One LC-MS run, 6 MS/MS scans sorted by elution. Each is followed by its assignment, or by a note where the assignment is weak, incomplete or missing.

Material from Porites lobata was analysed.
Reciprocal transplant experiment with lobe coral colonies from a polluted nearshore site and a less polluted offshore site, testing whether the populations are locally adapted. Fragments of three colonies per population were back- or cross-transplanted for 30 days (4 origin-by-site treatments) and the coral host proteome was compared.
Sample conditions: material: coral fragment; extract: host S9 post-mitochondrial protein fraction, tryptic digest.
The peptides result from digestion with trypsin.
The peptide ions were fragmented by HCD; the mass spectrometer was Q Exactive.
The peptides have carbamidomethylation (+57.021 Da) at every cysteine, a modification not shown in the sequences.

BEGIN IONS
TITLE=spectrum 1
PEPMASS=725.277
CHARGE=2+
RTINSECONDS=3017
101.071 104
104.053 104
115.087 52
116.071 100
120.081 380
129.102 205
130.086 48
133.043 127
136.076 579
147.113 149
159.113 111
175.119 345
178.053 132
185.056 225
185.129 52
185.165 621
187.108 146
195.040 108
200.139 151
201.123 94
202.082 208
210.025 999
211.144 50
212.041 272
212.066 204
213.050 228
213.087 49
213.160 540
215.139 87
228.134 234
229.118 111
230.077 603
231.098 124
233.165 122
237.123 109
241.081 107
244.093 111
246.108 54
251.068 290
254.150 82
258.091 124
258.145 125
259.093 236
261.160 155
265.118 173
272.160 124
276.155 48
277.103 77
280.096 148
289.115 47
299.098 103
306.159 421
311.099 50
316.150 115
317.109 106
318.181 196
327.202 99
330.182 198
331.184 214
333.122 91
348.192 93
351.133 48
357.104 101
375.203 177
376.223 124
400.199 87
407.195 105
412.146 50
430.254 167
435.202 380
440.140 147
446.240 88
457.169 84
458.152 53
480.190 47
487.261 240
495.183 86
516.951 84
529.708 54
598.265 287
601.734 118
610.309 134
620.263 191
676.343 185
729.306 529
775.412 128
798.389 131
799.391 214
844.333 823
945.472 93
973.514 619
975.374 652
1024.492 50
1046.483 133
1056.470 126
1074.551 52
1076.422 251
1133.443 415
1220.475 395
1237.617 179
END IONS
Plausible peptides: {"DNSGTMDM[Oxidation]FEMR": "likely, 75%", "DNSGTMDMFEM[Oxidation]R": "unlikely, 25%"}
Localization is not certain.
Observed mass: 1448.539 Da
Fragment annotation (top candidate):
175.119  y1
306.159  y2
435.202  y3
729.306  y5
844.333  y6
975.374  y7
1076.422  y8
1133.443  y9
1220.475  y10
230.077  b2
317.109  b3
529.708  y8-H2O^2+
601.734  y10-H2O^2+
212.066  b2-H2O
213.050  b2-NH3
299.098  b3-H2O
357.104  b4-NH3
457.169  b5-H2O
458.152  b5-NH3
202.082  a2
289.115  a3
246.108  internal-SGT
104.053  M immonium
120.081  F immonium

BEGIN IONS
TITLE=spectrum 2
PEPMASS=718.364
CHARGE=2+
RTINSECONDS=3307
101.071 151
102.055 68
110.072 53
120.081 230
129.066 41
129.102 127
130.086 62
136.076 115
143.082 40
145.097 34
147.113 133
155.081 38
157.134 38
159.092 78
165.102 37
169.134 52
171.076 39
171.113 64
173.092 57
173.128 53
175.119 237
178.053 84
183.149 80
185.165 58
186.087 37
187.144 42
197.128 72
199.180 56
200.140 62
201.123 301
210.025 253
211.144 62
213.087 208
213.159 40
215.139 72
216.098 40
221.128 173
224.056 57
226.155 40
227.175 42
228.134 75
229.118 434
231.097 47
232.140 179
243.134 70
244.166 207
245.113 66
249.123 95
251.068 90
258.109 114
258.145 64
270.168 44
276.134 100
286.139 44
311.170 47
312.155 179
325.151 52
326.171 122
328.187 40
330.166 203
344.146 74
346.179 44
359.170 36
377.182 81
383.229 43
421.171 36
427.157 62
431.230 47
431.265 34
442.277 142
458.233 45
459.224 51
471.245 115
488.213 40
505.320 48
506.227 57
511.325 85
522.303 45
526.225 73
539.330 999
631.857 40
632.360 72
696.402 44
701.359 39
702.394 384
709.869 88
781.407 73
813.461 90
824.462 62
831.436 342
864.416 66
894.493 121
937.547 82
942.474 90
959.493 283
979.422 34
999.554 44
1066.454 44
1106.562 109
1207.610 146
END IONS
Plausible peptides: {"VETFQEYPPLGR": "confident, 99%"}
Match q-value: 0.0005 | Observed mass: 1434.713 Da
Fragment annotation:
175.119  y1
232.140  y2
442.277  y4
539.330  y5
702.394  y6
831.436  y7
959.493  y8
1106.562  y9
1207.610  y10
229.118  b2
330.166  b3
522.303  y5-NH3
942.474  y8-NH3
471.245  y8-H2O^2+
312.155  b3-H2O
459.224  b4-H2O
201.123  a2
171.113  internal-LG
183.149  internal-PL-CO
211.144  internal-PL
213.087  internal-ET-H2O
221.128  internal-TF-CO
231.097  internal-ET
249.123  internal-TF
258.109  internal-QE
276.134  internal-FQ
359.170  internal-TFQ-H2O
377.182  internal-TFQ
421.171  internal-QEY
506.227  internal-ETFQ
101.071  Q immonium
102.055  E immonium
120.081  F immonium
136.076  Y immonium

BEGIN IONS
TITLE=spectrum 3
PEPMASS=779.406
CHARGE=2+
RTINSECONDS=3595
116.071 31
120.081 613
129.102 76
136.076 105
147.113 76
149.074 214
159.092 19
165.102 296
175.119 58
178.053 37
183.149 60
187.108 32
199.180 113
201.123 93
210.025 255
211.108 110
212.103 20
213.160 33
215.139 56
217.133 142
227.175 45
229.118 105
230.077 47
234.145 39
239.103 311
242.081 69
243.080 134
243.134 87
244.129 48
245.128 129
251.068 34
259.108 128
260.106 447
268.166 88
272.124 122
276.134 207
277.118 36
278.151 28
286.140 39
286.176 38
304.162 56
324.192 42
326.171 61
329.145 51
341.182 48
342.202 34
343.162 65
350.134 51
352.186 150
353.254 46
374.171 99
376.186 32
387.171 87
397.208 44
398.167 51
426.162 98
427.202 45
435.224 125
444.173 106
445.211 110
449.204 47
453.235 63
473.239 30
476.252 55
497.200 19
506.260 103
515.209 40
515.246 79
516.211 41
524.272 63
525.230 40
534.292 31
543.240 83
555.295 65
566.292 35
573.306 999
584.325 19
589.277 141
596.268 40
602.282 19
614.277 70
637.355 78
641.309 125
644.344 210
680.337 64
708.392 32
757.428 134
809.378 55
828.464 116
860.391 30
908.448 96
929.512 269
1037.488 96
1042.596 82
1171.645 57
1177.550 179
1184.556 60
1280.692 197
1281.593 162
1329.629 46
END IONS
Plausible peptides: {"EVLELIDNHLM[Oxidation]SK via the M+1 peak": "possible, 45%", "another sequence or form": "possible, 55%"}
Observed mass: 1556.797 Da (M+1 peak)
Fragment annotation:
147.113  y1
234.145  y2
860.391  y7
229.118  b2
342.202  b3
584.325  b5
129.102  y1-H2O
476.252  y4-H2O
211.108  b2-H2O
324.192  b3-H2O
453.235  b4-H2O
201.123  a2

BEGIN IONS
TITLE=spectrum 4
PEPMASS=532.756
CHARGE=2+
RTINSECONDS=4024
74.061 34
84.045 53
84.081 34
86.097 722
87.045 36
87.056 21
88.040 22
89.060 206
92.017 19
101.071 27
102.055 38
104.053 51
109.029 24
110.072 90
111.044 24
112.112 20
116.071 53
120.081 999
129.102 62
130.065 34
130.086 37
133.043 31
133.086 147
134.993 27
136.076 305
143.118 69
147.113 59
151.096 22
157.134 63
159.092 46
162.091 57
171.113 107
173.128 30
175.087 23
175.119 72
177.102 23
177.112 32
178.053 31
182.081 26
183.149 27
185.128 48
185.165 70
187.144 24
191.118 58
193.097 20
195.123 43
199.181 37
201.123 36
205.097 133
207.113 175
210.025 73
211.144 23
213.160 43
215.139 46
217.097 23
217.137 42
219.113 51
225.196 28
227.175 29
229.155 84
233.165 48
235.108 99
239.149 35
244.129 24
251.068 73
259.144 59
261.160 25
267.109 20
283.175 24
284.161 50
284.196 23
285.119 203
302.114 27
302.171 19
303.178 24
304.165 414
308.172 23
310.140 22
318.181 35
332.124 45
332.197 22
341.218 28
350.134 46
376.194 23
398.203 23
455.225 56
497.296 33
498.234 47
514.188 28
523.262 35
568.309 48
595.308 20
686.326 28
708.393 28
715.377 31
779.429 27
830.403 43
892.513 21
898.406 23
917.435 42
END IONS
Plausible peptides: {"FSDFLGLHE": "confident, 98%"}
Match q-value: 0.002 | Observed mass: 1063.497 Da
Fragment annotation:
285.119  y2
398.203  y3
455.225  y4
568.309  y5
715.377  y6
830.403  y7
235.108  b2
350.134  b3
267.109  y2-H2O
219.113  y4-H2O^2+
217.097  b2-H2O
332.124  b3-H2O
207.113  a2
284.196  internal-LGL
308.172  internal-GLH
318.181  internal-FLG
84.045  E-H2O immonium
86.097  L/I immonium
88.040  D immonium
102.055  E immonium
110.072  H immonium
120.081  F immonium

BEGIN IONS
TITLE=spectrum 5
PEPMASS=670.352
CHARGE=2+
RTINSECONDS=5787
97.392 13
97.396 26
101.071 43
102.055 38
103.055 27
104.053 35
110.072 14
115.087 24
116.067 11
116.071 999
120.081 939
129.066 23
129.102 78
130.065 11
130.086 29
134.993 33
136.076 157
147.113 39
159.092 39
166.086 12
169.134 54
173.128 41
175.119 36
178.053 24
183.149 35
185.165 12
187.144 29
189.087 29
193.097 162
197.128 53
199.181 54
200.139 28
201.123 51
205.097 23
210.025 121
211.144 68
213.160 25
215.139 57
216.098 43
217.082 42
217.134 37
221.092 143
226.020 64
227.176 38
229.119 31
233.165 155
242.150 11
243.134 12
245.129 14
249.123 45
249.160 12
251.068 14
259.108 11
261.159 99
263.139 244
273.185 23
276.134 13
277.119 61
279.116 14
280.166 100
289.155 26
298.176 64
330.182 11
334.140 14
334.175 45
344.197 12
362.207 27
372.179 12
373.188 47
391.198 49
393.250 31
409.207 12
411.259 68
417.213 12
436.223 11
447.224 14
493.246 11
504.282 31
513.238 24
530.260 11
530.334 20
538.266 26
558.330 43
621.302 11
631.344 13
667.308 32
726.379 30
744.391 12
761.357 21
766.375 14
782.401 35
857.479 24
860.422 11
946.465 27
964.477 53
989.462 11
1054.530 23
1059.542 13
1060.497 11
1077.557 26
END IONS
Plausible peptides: {"GYLGFEPVTLFP": "confident, 99%"}
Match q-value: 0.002 | Observed mass: 1338.689 Da
Fragment annotation:
116.071  y1
263.139  y2
221.092  b2
334.175  b3
391.198  b4
538.266  b5
667.308  b6
964.477  b9
1077.557  b10
245.129  y2-H2O
558.330  y5-H2O
373.188  b4-H2O
946.465  b9-H2O
1059.542  b10-H2O
193.097  a2
169.134  internal-PV-CO
173.128  internal-VT-CO
187.144  internal-TL-CO
197.128  internal-PV
201.123  internal-VT
205.097  internal-GF
215.139  internal-TL
233.165  internal-LF-CO
249.123  internal-FE-CO
259.108  internal-FE-H2O
261.159  internal-LF
277.119  internal-FE
280.166  internal-PVT-H2O
298.176  internal-PVT
334.140  internal-GFE
344.197  internal-TLF-H2O
362.207  internal-TLF
411.259  internal-PVTL
447.224  internal-LGFE
102.055  E immonium
120.081  F immonium
136.076  Y immonium

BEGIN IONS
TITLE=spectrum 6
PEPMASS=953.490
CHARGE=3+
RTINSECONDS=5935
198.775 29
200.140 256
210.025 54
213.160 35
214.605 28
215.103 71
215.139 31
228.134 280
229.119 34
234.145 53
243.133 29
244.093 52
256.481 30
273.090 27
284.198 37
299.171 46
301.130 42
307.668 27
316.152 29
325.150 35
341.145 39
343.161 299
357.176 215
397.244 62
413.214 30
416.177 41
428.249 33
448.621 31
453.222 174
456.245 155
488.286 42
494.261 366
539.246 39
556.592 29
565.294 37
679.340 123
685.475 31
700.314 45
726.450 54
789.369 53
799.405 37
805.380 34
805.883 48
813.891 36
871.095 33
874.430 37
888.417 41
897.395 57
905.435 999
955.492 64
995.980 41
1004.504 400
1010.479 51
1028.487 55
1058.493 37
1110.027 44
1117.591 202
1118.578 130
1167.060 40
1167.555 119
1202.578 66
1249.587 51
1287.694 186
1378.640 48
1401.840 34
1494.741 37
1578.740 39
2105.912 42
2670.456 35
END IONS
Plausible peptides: {"NIEVDEQSILNWQGLIVPENAPYSK via the M+2 peak": "confident, 99%"}
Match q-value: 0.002 | Observed mass: 2857.448 Da (M+2 peak)
Fragment annotation:
234.145  y2
494.261  y4
565.294  y5
679.340  y6
905.435  y8
453.222  y8^2+
1004.504  y9
1117.591  y10
1287.694  y12
228.134  b2
357.176  b3
456.245  b4
700.314  b6
1028.487  b9
888.417  y8-NH3
897.395  b8-H2O
1010.479  b9-H2O
200.140  a2
428.249  a4
213.160  internal-IV
215.103  internal-VD
215.139  internal-IE-CO
229.119  internal-EV
243.133  internal-IE
244.093  internal-EN
284.198  internal-GLI
299.171  internal-QGL
301.130  internal-NW
341.145  internal-PEN